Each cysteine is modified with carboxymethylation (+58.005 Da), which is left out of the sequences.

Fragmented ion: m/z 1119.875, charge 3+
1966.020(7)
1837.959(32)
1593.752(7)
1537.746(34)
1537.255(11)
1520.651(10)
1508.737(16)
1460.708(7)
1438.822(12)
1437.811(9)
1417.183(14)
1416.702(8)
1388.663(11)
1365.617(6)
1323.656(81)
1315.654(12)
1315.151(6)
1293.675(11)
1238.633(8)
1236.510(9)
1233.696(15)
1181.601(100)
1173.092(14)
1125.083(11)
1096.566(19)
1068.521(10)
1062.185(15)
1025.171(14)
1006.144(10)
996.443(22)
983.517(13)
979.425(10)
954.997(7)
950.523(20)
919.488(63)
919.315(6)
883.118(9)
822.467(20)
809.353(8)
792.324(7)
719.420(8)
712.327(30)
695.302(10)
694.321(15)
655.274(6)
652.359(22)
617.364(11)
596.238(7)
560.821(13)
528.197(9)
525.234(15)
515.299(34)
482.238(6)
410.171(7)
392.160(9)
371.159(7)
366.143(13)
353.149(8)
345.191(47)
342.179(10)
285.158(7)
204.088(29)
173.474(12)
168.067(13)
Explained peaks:
345.19 → y3
515.30 → y5
652.36 → y6
822.47 → y8
950.52 → y9
560.82 → y11++
1233.70 → y12
617.36 → y12++
1437.81 → y14
719.42 → y14++
1837.96 → y18
919.49 → y18++
955.00 → y19++
1966.02 → y20
983.52 → y20++
1096.57 → y22++
1125.08 → y23++
1181.60 → y24++
1238.63 → y25++
1323.66 → y27++
1416.70 → y29++
1508.74 → y31++
1537.26 → y32++
1025.17 → y32+++
285.16 → b3
342.18 → b4
712.33 → b8
996.44 → b11
1520.65 → b17
1173.09 → y24-NH3++
1315.15 → y27-NH3++
694.32 → b8-H2O
695.30 → b8-NH3
979.43 → b11-NH3
371.16 → int PSGE
525.23 → int P[Oxidation]GPEGA
1315.65 → y27-NH3++ M+1
1438.82 → y14 M+1
1537.75 → y32++ M+1
Best hit: GVQGPSGEP[Oxidation]GNP[Oxidation]GPEGAP[Oxidation]GTEGFIGLQGLHGLP[Oxidation]GR, moderate

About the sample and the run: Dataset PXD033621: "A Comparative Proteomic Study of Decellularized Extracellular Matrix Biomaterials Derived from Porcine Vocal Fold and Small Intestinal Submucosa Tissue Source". The sample comes from Sus scrofa. Conditions of this sample: material: small intestinal submucosa; treatment: decellularized (commercial). The protease used was trypsin. Data acquired on Orbitrap Fusion.